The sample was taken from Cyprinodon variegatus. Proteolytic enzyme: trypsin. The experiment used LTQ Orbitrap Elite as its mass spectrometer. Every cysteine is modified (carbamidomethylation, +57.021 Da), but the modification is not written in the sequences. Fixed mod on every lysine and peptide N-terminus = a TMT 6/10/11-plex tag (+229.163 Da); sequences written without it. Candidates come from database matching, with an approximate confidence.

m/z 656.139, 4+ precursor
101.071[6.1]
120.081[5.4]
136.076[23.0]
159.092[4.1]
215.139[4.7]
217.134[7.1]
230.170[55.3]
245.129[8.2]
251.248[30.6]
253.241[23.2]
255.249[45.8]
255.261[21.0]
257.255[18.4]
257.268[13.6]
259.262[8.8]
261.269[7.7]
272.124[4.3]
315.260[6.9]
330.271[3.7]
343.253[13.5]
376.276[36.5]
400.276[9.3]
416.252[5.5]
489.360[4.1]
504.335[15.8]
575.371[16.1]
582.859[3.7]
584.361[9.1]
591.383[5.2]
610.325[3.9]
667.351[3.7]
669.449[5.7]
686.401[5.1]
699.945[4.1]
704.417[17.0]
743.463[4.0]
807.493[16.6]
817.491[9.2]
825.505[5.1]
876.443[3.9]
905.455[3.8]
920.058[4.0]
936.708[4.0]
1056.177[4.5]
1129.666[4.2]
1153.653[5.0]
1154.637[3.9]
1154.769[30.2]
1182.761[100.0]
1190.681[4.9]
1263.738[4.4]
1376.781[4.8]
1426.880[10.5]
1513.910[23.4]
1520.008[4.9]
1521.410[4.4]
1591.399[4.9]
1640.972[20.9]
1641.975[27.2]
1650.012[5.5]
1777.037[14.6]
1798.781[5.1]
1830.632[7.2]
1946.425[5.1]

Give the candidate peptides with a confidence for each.
IGPSLQKPFSQYLEAQK (very strong, 99%)

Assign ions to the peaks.
1182.761 (b7), 230.170 (intact tag), 376.276 (y1), 1154.769 (a7), 1641.975 (b11), 1513.910 (b10), 136.076 (Y immonium), 704.417 (y4), 807.493 (b6-H2O), 575.371 (y3), 504.335 (y2), 343.253 (b1), 1426.880 (b9), 400.276 (b2), 817.491 (y5), 584.361 (b4), 245.129 (int PF), 217.134 (int PF-CO), 315.260 (a1), 101.071 (Q immonium), 120.081 (F immonium), 686.401 (y4-H2O), 825.505 (b6)